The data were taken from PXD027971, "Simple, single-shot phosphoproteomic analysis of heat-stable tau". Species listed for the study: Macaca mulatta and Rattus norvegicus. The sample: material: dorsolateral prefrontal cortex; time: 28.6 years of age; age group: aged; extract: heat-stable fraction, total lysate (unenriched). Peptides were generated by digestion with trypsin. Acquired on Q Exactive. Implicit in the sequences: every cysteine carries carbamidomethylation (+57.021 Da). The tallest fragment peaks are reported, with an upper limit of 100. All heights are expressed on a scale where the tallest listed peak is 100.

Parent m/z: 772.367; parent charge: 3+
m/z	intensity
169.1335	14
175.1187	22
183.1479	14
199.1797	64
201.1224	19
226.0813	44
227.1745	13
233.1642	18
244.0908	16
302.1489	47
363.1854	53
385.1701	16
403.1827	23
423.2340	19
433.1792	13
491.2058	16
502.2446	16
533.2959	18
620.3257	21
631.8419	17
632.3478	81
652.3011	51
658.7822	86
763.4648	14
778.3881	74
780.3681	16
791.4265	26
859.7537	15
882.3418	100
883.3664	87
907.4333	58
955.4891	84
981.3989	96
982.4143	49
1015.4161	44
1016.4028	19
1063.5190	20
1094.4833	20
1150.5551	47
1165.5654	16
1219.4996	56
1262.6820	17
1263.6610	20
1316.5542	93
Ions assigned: {"882.3418": "b7", "981.3989": "b8", "778.3881": "y8", "907.4333": "y9", "363.1854": "y3", "1150.5551": "y12", "302.1489": "y6-NH3++", "620.3257": "y6", "1063.5190": "y11", "1094.4833": "b9", "533.2959": "y5", "491.2058": "b8++"}
Candidate peptides:
1. EHLDEEEVIASGVESASGISEK [90%]
Formula: C96H155N25O41
Matched intensity: 34%
Bonds covered: 10 of 21
Measured neutral mass: 2314.079 Da
Residues whose order the peaks leave open: E1-E7, G12-V13, S15-A16, G18-I19, S20-K22